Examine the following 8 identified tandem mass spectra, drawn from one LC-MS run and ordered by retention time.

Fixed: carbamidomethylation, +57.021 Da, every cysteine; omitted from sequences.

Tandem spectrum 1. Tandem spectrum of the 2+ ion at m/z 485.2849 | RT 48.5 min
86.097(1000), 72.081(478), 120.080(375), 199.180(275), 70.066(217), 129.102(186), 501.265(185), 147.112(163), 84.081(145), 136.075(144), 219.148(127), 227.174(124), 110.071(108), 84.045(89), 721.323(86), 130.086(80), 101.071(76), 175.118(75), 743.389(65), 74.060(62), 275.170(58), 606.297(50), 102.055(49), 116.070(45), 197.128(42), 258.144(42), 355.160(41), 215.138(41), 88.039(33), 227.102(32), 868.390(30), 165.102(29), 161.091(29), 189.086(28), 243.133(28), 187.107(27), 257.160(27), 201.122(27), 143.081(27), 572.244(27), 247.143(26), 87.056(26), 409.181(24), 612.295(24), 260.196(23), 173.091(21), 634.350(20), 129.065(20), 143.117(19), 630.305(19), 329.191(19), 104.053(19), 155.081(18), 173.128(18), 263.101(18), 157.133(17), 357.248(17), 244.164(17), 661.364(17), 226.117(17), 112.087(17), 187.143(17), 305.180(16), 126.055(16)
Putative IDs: {"LLLEPEQK": "high"}
Error: +1.0 ppm
Bonds covered: 5 of 7
Peak annotations: 86.097 imm. L/I | 199.180 a2 | 70.066 imm. P | 129.102 y1-H2O | 501.265 y4 | 147.112 y1 | 84.081 imm. K-NH3 | 227.174 b2 | 84.045 imm. E-H2O | 130.086 y1-NH3 | 101.071 imm. Q | 743.389 y6 | 275.170 y2 | 102.055 imm. E | 258.144 y2-NH3 | 355.160 internal PEQ | 215.138 internal LE-CO | 227.102 internal EP | 243.133 internal LE | 257.160 y2-H2O | 612.295 y5-H2O | 630.305 y5
Another precursor seems to contribute: VFDYNGPR, 2+, precursor 484.23. Ions: 175.118 y1 | 247.143 b2 | 329.191 y3 | 606.297 y5 | 721.323 y6 | 868.390 y7

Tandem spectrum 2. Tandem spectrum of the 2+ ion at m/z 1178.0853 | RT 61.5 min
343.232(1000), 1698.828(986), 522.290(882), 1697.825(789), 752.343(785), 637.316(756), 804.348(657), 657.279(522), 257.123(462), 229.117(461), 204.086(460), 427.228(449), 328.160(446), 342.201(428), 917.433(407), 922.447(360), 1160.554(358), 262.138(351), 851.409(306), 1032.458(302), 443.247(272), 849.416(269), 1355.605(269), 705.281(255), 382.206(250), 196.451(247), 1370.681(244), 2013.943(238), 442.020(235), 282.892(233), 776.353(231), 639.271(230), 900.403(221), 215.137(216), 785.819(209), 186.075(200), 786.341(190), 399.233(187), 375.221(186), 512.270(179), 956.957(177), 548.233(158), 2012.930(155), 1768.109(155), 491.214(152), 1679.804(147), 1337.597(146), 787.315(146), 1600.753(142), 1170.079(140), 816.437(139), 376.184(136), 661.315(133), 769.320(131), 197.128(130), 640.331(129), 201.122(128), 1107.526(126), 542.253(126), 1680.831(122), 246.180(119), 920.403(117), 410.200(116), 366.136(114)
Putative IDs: {"DLLTSQPTEGASTTHGSETVPVK": "fairly high"}
Error: -1.7 ppm
Bonds covered: 8 of 22
Peak annotations: 343.232 y3 | 1698.828 y17 iso1 | 1697.825 y17 | 229.117 b2 | 342.201 b3 | 443.247 b4 | 849.416 y17^2 | 1370.681 y14 | 2013.943 y20 | 512.270 b5-H2O | 956.957 y19^2 | 2012.930 b20 | 1679.804 y17-H2O | 816.437 y8 | 640.331 b6-H2O | 201.122 a2 | 246.180 y2

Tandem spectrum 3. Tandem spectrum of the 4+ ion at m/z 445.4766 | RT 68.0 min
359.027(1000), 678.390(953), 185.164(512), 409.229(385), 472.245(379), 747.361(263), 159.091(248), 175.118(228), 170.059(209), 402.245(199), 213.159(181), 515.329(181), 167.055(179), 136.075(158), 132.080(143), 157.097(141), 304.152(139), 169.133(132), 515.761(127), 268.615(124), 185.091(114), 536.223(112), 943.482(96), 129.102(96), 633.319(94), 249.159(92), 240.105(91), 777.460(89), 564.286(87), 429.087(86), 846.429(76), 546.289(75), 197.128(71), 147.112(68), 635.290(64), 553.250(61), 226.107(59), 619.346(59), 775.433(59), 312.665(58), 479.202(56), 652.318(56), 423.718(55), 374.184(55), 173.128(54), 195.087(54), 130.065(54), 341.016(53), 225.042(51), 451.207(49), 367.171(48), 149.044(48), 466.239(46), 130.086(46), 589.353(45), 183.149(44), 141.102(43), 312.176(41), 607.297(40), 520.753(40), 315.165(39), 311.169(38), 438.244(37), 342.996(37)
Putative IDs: {"WATHGVPSPVNSHPHR": "high"}
Error: +0.7 ppm
Bonds covered: 11 of 15
Peak annotations: 409.229 y3 | 472.245 y8^2 | 747.361 y6 | 159.091 imm. W | 175.118 y1 | 515.761 y9^2 | 943.482 y8 | 633.319 y5 | 564.286 y10^2 | 846.429 y7 | 546.289 y4 | 553.250 b5 | 652.318 b6 | 423.718 y7^2 | 374.184 y6^2 | 367.171 internal ATHG | 312.176 y2 | 315.165 y8^3 | 311.169 internal PVN

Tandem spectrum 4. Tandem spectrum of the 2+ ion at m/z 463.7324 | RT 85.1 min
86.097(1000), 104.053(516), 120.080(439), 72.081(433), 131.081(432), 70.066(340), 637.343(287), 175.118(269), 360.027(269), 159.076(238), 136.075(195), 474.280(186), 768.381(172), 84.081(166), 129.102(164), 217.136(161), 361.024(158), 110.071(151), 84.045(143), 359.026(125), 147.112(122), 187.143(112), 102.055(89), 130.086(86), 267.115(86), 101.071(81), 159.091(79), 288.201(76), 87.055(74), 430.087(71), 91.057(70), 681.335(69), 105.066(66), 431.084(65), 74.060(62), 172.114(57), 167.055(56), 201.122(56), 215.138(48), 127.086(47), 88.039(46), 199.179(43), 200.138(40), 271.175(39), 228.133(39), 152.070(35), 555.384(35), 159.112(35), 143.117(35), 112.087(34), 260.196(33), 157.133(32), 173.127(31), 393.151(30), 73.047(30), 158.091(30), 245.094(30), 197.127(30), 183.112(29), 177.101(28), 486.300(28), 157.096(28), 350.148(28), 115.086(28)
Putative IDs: {"SAMYWLR": "high"}
Error: +2.4 ppm
Bonds covered: 5 of 6
Peak annotations: 86.097 imm. L/I | 104.053 imm. M | 131.081 a2 | 637.343 y4 | 175.118 y1 | 159.076 b2 | 136.075 imm. Y | 474.280 y3 | 768.381 y5 | 159.091 imm. W | 288.201 y2 | 271.175 y2-NH3 | 112.087 imm. R-NH3 | 158.091 y1-NH3 | 350.148 internal YW

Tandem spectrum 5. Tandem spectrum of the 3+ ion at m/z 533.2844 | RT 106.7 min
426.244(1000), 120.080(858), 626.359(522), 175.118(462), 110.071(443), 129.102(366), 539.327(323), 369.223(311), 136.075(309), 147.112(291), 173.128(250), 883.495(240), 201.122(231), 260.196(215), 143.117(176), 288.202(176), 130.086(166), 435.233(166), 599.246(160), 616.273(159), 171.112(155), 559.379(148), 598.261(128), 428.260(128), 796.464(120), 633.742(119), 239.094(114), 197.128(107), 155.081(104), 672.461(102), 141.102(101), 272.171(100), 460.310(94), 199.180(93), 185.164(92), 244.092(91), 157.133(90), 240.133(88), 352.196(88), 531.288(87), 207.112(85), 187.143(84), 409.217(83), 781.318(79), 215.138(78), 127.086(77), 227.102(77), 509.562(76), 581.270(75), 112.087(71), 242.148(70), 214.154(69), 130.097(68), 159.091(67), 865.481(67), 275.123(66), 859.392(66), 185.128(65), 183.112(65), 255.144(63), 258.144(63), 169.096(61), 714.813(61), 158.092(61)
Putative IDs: {"QLMNEVSGLSLGPPR": "high"}
Error: +1.2 ppm
Bonds covered: 11 of 14
Peak annotations: 426.244 y4 | 626.359 y6 | 175.118 y1 | 539.327 y5 | 369.223 y3 | 883.495 y9 | 599.246 b5-NH3 | 616.273 b5 | 598.261 b5-H2O | 796.464 y8 | 272.171 y2 | 240.133 internal SGL-H2O | 352.196 y3-NH3 | 409.217 y4-NH3 | 112.087 imm. R-NH3 | 242.148 b2 | 214.154 a2 | 865.481 y9-H2O | 859.392 b8 | 255.144 y2-NH3 | 258.144 internal SGL | 158.092 y1-NH3
Another precursor seems to contribute: KHDNGDNFLVTVLK, 3+, precursor 533.95. Ions: 147.112 y1 | 260.196 y2 | 460.310 y4 | 559.379 y5 | 672.461 y6 | 781.318 b7

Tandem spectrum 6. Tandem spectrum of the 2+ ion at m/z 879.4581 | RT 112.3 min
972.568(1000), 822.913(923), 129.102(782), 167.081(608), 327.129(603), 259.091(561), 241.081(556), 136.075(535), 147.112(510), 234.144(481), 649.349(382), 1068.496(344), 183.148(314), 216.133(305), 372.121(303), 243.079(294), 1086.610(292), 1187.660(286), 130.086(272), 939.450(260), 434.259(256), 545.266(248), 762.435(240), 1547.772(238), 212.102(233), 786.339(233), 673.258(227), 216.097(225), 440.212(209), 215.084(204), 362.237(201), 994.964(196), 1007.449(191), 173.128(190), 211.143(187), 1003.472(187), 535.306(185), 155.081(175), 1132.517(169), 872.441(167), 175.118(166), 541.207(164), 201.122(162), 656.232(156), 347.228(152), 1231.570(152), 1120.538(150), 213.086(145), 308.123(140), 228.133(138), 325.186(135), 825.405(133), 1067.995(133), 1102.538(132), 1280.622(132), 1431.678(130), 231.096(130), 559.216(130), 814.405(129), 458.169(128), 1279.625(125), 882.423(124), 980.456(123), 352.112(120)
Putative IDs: {"LPGGDMTNPLLNTSLSK": "high"}
Error: -0.7 ppm
Bonds covered: 14 of 16
Peak annotations: 972.568 y9 | 822.913 y16^2 | 129.102 y1-H2O | 327.129 internal PGGD | 147.112 y1 | 234.144 y2 | 649.349 y6 | 183.148 a2 | 216.133 y2-H2O | 1086.610 y10 | 1187.660 y11 | 130.086 y1-NH3 | 434.259 y4 | 762.435 y7 | 1547.772 y15 | 212.102 internal PGG | 786.339 b8 | 440.212 b5 | 211.143 b2 | 535.306 y5 | 347.228 y3 | 325.186 b4 | 559.216 internal PGGDMT | 814.405 y16-NH3^2 | 458.169 internal PGGDM

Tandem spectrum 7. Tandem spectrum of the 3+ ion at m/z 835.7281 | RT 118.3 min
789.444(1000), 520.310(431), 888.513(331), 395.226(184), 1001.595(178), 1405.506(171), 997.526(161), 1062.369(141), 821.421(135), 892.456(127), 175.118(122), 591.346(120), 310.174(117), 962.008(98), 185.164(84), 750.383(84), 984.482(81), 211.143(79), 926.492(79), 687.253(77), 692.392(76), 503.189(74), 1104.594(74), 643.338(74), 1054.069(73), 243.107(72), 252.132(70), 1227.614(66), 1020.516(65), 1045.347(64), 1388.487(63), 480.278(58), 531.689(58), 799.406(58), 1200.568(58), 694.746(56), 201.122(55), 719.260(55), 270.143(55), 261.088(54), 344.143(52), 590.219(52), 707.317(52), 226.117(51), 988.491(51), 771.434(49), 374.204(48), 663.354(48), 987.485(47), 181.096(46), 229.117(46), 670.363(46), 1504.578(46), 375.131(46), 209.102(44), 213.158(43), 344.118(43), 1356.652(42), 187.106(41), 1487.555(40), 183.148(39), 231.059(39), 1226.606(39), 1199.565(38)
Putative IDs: {"MENQSENNDIDDVIVPTAPLYK": "high"}
Error: -4.6 ppm
Bonds covered: 14 of 21
Peak annotations: 789.444 y7 | 520.310 y4 | 888.513 y8 | 395.226 y7^2 | 1001.595 y9 | 1405.506 b12 | 1062.369 b9 | 591.346 y5 | 310.174 y2 | 185.164 internal VI-CO | 211.143 internal PL | 692.392 y6 | 503.189 b4 | 643.338 internal PTAPLY | 243.107 internal NQ | 252.132 internal PTA-H2O | 1045.347 b9-NH3 | 1388.487 b12-NH3 | 480.278 internal PTAPL | 201.122 internal DI-CO | 719.260 b6 | 270.143 internal PTA | 261.088 b2 | 344.143 internal DID | 590.219 b5 | 771.434 y7-H2O | 374.204 internal PLY | 229.117 internal DI | 1504.578 b13 | 375.131 b3 | 213.158 internal VI | 344.118 internal NND | 1487.555 b13-NH3 | 183.148 internal PL-CO | 231.059 internal DD
Another precursor seems to contribute: IRDWVEANLEEQQAASNQFVR, 3+, precursor 835.08. Ions: 175.118 y1 | 663.354 y5 | 670.363 b5 | 750.383 y6 | 799.406 b6 | 821.421 y7 | 892.456 y8 | 984.482 b8 | 1020.516 y9 | 1226.606 b10

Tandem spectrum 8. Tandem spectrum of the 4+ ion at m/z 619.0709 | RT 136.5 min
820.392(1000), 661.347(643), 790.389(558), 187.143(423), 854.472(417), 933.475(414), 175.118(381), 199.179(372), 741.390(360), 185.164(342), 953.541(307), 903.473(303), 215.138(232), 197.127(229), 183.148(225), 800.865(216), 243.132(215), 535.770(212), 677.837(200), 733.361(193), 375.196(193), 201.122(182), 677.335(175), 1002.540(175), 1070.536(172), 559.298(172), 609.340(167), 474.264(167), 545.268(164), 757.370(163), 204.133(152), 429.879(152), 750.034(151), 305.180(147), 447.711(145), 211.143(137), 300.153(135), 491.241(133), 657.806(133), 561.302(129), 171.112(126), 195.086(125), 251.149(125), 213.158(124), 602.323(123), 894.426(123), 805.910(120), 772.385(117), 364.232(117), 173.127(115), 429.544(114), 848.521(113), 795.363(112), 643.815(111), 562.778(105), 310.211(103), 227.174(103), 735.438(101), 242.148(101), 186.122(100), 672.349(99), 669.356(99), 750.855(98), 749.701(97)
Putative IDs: {"LIHGLKDEDVPWHISMQVAER": "high"}
Error: -1.6 ppm
Bonds covered: 11 of 20
Peak annotations: 820.392 y7 | 933.475 y8 | 175.118 y1 | 199.179 a2 | 535.770 y9^2 | 677.837 y11^2 iso1 | 733.361 y6 | 375.196 y3 | 677.335 y11^2 | 1070.536 y9 | 474.264 y4 | 750.034 y19^3 iso1 | 300.153 internal VAE | 602.323 y5 | 364.232 b3 | 227.174 b2 | 749.701 y19^3

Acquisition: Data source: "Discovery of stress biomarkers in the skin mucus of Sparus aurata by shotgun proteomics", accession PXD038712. The sample originates from Sparus aurata. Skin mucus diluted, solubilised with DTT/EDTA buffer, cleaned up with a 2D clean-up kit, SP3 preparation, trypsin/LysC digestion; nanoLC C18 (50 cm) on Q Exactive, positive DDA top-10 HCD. The sample: material: skin mucus; treatment: hypoxia. Protein cleavage by trypsin. Spectrometer: Q Exactive.